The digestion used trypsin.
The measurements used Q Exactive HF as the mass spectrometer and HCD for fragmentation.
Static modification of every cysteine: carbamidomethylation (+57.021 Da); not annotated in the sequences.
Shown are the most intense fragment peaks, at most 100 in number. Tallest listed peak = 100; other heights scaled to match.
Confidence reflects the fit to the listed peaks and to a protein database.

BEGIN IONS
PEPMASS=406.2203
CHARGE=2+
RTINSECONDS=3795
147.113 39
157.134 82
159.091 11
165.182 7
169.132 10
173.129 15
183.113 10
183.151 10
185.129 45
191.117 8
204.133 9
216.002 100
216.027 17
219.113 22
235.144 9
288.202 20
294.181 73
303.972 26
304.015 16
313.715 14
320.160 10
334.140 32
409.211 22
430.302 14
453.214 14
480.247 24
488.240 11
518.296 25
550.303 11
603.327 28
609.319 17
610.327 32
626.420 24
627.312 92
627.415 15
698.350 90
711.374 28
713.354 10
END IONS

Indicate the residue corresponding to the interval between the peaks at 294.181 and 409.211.
The separation is 115.030, consistent with aspartate (D) at residue mass 115.027.

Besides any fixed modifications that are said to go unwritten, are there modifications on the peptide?
Negative.

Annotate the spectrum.
627.312 [y5], 698.350 [y6], 157.134 [a2], 294.181 [y2], 185.129 [b2], 147.113 [y1], 334.140 [internal FAD], 480.247 [y4], 409.211 [y3], 219.113 [internal AF], 191.117 [internal AF-CO]

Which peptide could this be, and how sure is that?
{"IAFADFK": 0.99}

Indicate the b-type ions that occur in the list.
b2.

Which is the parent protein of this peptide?
Lysophosphatidylcholine acyltransferase 1 (LPCAT1, F1MTK4), residues 471 to 477.

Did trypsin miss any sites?
Missed sites: 0.

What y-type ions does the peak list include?
y1, y2, y3, y4, y5 and y6.